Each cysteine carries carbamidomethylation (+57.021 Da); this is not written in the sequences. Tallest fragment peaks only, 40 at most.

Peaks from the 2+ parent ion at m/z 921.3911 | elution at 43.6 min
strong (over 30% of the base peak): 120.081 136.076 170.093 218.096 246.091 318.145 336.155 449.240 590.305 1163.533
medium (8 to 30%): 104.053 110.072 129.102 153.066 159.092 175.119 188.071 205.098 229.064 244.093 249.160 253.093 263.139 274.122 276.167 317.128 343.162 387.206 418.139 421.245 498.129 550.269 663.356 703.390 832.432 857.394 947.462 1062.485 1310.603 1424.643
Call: NMGDNFTDDEIRQTW (confident, 99%)
Mods: none | Formula: C77H112N22O29S | Backbone bonds with an ion: 10 of 14 | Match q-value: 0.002 | Measured neutral mass: 1840.768 Da | Termini: one end was not made by the enzyme | Residues whose order the peaks leave open: N1-M2, G3-D4, R12-T14
Annotated peaks:
* 205.098 = y1
* 590.305 = y4
* 703.390 = y5
* 832.432 = y6
* 947.462 = y7
* 1062.485 = y8
* 1163.533 = y9
* 1310.603 = y10
* 1424.643 = y11
* 246.091 = b2
* 418.139 = b4
* 229.064 = b2-NH3
* 218.096 = a2
* 104.053 = M immonium
* 120.081 = F immonium
* 159.092 = W immonium

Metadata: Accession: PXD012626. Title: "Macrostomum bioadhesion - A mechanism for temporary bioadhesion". Sample organism: Macrostomum lignano. The sample: strain: DV1. The protease here was trypsin. The spectra come from Q Exactive, and fragmentation was by HCD.